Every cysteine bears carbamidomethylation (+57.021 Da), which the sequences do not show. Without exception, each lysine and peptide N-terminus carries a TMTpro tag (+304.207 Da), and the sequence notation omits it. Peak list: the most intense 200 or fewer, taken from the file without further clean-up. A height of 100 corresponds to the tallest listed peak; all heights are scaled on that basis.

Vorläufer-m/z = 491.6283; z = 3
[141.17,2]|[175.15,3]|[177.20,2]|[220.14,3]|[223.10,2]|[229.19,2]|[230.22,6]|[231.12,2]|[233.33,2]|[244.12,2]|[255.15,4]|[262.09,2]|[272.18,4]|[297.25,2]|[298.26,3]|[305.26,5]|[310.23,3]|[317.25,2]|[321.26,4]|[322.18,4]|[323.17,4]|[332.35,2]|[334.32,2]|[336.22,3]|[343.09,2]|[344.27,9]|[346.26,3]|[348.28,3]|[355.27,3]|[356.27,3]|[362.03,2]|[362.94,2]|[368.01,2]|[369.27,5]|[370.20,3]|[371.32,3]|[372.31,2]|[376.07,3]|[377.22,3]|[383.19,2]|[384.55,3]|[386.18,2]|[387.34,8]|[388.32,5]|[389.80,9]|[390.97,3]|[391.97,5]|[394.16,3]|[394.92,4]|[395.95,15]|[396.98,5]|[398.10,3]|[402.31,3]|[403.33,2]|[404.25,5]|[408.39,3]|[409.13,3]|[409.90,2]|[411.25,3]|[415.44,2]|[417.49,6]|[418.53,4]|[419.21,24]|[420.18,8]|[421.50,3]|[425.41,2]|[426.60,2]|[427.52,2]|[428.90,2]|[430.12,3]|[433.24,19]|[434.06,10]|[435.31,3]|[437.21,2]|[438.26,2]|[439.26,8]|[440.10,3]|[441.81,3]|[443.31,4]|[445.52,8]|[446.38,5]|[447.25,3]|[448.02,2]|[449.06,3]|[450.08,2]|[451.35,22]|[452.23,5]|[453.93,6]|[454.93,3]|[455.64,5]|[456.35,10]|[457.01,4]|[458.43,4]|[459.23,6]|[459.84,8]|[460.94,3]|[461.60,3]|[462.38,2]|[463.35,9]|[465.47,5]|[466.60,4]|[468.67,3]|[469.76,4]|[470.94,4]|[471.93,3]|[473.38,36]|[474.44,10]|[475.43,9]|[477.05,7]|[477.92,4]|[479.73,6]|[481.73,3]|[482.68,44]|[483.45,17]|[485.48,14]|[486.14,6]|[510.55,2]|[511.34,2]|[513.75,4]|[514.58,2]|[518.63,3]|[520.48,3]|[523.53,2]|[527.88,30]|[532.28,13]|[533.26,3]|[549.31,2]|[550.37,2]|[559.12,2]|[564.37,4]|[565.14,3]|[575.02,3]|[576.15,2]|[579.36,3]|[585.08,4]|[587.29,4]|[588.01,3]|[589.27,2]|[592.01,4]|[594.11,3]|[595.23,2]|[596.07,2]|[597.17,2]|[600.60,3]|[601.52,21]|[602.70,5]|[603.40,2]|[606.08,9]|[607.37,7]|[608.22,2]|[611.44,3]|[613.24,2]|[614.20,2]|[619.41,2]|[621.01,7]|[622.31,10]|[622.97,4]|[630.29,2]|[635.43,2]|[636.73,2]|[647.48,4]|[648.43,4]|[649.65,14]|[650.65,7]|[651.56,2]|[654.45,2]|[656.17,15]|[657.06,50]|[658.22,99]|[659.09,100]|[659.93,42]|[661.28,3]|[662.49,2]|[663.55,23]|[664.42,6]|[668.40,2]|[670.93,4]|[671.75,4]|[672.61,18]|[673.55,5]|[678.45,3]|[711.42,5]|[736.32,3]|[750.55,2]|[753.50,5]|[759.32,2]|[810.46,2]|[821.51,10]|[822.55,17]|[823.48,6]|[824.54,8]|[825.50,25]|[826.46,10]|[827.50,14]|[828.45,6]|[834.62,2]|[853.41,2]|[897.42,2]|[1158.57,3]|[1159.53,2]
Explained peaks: 527.88 b4++, 419.21 y3, 601.52 b5++, 463.35 b3++, 824.54 b2, 420.18 y3 iso1, 272.18 y2, 175.15 y1, 736.32 y6
Candidates, best first:
1. KSTEFPR | 85%
PTMs: only the fixed ones
Molecular formula: C54[13C]14H111N13[15N]4O18
Explained intensity: 8%
Organism: Homo sapiens

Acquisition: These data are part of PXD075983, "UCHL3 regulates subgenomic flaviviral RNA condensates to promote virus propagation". The sample derives from Homo sapiens. Conditions of this sample: strain: HEK293; material: streptavidin pulldown of cell lysate; extract: biotinylated proteins (BASU proximity labelling, streptavidin enrichment); mixed conditions: ZIKV sfRNA-BoxB or control RNA motif, Zika virus or mock infection. Proteolysis was carried out with trypsin. Fragmentation was carried out by CID, with Q Exactive HF as the instrument. Low-resolution MS/MS; allow 0.5 m/z on fragment masses.